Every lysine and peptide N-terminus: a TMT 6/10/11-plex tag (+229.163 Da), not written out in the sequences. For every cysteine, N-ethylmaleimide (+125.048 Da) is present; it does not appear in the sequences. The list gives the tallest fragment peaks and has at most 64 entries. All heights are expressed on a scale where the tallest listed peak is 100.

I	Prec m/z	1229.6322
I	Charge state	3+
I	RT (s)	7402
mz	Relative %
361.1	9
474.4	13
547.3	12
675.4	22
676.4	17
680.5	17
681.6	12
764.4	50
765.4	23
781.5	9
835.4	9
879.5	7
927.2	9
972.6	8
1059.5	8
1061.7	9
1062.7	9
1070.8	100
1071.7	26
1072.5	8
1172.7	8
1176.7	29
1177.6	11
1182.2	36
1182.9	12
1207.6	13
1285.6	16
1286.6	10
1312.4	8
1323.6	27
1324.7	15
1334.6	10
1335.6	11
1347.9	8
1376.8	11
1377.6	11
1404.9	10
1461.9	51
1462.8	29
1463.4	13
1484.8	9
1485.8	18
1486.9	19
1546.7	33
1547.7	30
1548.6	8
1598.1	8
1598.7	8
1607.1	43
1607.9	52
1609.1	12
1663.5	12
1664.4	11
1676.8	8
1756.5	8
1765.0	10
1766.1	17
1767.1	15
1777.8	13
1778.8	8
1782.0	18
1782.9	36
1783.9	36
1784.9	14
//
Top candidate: MLPTYVCATPDGTEKGDFLALDLGGTNFR selected as M+1 (prob. 90%)
Explained intensity: 45%
Bond coverage: 13 of 28
Protein: Hexokinase-2 (Hk2, O08528)
Organism: Mus musculus
Precursor neutral mass: 3685.875 Da (M+1 peak)
Residues whose order the peaks leave open: P3-Y5, C7-T9, P10-D11, G12-E14, K15-D17, F18-L19, L23-F28
Annotation: 764.4 -> y7, 879.5 -> y8, 1323.6 -> y12, 927.2 -> y15^2+, 1070.8 -> y18^2+, 1376.8 -> y23^2+, 1607.1 -> y27^2+, 1663.5 -> y28^2+, 361.1 -> b1, 474.4 -> b2, 835.4 -> b5, 1334.6 -> b9, 1182.2 -> b17^2+, 1312.4 -> b19^2+, 1347.9 -> b20^2+, 1461.9 -> b22^2+, 1756.5 -> b28^2+, 1061.7 -> y18-H2O^2+, 1676.8 -> a13, 1176.7 -> y11 or y20^2+, 1546.7 -> b11 or b24^2+, 765.4 -> y7 M+1, 1324.7 -> y12 M+1

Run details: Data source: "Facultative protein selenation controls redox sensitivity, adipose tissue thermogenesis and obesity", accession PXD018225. Organism of origin: Mus musculus. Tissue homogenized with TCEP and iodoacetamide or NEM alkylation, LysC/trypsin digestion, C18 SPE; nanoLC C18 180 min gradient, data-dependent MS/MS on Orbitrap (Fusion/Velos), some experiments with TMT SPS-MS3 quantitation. Proteolytic enzyme: trypsin. The instrument in this experiment was LTQ Orbitrap Velos; ions were fragmented by CID. Expect fragment mass errors of up to 0.5 m/z.